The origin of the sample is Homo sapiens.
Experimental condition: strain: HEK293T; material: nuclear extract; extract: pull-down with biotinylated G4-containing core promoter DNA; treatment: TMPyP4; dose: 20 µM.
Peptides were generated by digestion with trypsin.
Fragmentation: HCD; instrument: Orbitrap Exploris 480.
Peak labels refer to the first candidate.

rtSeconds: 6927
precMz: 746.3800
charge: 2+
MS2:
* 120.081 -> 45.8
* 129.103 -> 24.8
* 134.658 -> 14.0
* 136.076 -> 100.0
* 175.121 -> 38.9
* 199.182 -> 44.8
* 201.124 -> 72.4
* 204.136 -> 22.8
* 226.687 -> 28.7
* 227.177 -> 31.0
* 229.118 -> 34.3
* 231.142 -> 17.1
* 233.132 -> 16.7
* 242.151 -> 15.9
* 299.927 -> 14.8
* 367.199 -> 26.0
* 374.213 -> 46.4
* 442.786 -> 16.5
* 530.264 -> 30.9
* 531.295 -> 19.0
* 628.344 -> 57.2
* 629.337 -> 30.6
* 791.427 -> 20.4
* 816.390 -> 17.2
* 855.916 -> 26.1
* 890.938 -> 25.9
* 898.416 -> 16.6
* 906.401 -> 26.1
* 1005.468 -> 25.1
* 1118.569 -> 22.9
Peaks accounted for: 204.14 y2 +GK, 367.20 y3 +Y, 530.26 y4 +Y, 906.40 y7 +NDF, 1005.47 y8 +V, 1118.57 y9 +L, 227.18 b2 +LI, 374.21 b3 +M[Oxidation], 129.10 y1-H2O, 199.18 a2, 120.08 immonium F, 136.08 immonium Y
Ranked matches:
* LIM[Oxidation]LVNDFYYGK (99%)
PTMs: oxidation on M3
Monoisotopic mass: 1490.7479 Da
Matched intensity: 48%
Cleavages seen: 7 of 11
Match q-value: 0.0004
Taxon: Homo sapiens
Observed mass: 1490.745 Da